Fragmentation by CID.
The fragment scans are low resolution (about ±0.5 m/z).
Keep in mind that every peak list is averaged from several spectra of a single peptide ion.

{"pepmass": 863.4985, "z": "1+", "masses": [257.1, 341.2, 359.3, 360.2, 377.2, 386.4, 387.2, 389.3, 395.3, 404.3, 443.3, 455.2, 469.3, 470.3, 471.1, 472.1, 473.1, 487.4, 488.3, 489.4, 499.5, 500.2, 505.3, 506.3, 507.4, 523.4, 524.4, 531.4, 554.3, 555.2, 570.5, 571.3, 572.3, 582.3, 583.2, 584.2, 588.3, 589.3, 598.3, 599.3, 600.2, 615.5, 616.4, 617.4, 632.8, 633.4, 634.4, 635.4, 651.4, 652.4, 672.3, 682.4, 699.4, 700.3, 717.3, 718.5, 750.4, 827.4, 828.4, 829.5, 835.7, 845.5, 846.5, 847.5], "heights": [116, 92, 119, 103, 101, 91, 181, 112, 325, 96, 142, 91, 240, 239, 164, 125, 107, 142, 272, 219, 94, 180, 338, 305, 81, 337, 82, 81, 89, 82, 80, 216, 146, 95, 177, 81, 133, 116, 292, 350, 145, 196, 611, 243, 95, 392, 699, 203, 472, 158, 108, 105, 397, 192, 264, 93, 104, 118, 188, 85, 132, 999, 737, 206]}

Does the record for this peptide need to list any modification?
No, there is none to report.

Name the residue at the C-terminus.
Lysine [K].

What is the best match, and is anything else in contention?
  LVQQFTK (prob. 99%)

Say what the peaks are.
y3 = 395.3, y4 = 523.4, y5 = 651.4, y6 = 750.4, b3 = 341.2, b4 = 469.3, b5 = 616.4, y4-18 = 505.3, y5-18 = 633.4, y5-17 = 634.4, b5-18 = 598.3, b6-18 = 699.4, parent-18 = 845.5, y4 M+1 = 524.4, b5 M+1 = 617.4, y5-17 M+1 = 635.4, y5 M+1 = 652.4, b6-18 M+1 = 700.3

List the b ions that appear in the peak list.
b3, b4 and b5.

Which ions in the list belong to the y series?
y3, y4, y5 and y6.